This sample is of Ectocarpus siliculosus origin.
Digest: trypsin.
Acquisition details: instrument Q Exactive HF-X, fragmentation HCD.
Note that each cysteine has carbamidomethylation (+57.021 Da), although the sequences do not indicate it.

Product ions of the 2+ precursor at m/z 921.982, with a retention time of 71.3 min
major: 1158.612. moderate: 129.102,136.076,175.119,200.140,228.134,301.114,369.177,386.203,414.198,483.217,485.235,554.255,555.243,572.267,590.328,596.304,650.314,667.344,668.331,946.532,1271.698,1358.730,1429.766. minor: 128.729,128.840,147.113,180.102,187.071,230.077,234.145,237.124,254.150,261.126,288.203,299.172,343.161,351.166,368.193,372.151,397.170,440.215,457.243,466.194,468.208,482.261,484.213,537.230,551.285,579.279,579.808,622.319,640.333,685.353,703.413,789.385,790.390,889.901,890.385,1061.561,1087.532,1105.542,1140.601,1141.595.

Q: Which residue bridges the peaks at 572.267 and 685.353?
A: The match is leucine or isoleucine (L/I): gap 113.086, residue mass 113.084.

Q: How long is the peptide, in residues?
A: Peptide length = 19 residues.

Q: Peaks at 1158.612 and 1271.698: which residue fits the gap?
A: The step is 113.086; leucine or isoleucine (L/I) has residue mass 113.084 and matches it.

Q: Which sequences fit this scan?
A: ADNIASLPDGSVIGSASLR [0.99]

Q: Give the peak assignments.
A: y1 175.119 | b2 187.071 | int(NI-CO) 200.140 | int(NI) 228.134 | int(DN) 230.077 | y2 288.203 | int(NIA) 299.172 | b3 301.114 | int(DNI) 343.161 | a4 386.203 | b4-NH3 397.170 | b4 414.198 | a5 457.243 | b5-NH3 468.208 | b5 485.235 | b6-H2O 554.255 | b6-NH3 555.243 | b6 572.267 | y12^2 579.808 | y6 590.328 | b7-H2O 667.344 | b7-NH3 668.331 | b7 685.353 | y7 703.413 | y10 946.532 | y11 1061.561 | y12-H2O 1140.601 | y12-NH3 1141.595 | y12 1158.612 | y13 1271.698 | y14 1358.730 | y15 1429.766